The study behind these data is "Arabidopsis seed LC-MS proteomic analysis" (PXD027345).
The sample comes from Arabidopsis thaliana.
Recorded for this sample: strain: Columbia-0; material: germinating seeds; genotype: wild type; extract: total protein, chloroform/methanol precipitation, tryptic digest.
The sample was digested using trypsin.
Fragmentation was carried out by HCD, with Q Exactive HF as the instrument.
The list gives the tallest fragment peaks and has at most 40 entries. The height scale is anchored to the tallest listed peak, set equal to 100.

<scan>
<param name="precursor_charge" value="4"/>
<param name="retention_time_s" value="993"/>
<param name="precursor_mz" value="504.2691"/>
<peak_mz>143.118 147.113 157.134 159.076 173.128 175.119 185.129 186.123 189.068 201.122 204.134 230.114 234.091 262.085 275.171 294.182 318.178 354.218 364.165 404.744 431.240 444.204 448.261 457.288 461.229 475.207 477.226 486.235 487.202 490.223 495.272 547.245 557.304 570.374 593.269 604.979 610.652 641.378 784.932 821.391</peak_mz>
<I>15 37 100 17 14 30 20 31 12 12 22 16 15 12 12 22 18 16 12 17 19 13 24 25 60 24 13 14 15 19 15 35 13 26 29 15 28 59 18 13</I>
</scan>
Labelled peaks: 147.113 = y1; 294.182 = y2; 431.240 = y3; 641.378 = y5; 784.932 = y15(2+); 557.304 = y16(3+); 610.652 = y17(3+); 185.129 = b2; 157.134 = a2; 495.272 = internal PLHF
Possible peptides:
- ALC[Carbamidomethyl]TGEKGVGGTGK[Carbamidomethyl]PLHFK | very low, 15%
- ALC[Carbamidomethyl]TGEK[Carbamidomethyl]GVGGTGKPLHFK | very low, 15%
Too few site-determining ions to place the modification firmly.
Precursor neutral mass: 2013.047 Da